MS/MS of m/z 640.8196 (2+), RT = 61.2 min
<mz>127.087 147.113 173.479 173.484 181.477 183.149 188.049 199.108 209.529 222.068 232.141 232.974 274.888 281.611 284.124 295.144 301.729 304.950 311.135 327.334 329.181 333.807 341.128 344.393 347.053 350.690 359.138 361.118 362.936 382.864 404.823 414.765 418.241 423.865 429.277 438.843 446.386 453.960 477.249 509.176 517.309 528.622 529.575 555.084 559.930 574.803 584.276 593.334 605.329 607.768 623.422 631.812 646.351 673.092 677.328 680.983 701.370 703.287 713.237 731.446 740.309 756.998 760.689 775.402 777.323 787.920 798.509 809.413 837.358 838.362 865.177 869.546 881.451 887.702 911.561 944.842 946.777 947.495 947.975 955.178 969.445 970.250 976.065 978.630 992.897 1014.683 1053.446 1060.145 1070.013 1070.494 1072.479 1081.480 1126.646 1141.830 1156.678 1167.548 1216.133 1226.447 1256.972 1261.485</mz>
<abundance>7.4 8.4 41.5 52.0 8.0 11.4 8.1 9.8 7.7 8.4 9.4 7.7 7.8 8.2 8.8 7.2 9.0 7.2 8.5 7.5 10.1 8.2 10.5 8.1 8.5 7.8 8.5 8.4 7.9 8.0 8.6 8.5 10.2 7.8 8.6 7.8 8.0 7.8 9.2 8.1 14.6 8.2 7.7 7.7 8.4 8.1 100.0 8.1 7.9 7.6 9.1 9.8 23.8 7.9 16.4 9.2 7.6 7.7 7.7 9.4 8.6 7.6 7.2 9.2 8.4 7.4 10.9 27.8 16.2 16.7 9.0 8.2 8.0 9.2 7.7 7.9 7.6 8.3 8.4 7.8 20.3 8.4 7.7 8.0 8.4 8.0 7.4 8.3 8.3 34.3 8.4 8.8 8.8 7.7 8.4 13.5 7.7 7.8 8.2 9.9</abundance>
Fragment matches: y2 at 232.141, y4 at 418.241, y5 at 517.309, y6 at 646.351, y7 at 809.413, y8 at 969.445, y9 at 1070.494, y10 at 1167.548, y10²⁺ at 584.276, a2 at 183.149, parent-H2O²⁺ at 631.812, int(PTC[+57.0215]-H2O) at 341.128, int(PTC[+57.0215]) at 359.138
Call: LPTC[+57.0215]YEVVSGR
Est. probability: 99%
Precursor mass error: +1.2 ppm
Intensity explained: 26%
Cleavages seen: 8 of 10
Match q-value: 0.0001
Source protein: Zinc finger PHD-type domain-containing protein (CHLRE_10g441050v5, A0A2K3DAH9)
Species: Chlamydomonas reinhardtii

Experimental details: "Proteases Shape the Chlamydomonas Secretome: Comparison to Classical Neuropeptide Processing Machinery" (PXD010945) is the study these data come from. Taxonomy: Chlamydomonas reinhardtii. Recorded for this sample: material: soluble secretome of mating gametes; extract: SDS-PAGE gel slice, tryptic digest. The protease used was trypsin. Fragmentation by HCD; spectra measured on Orbitrap Fusion.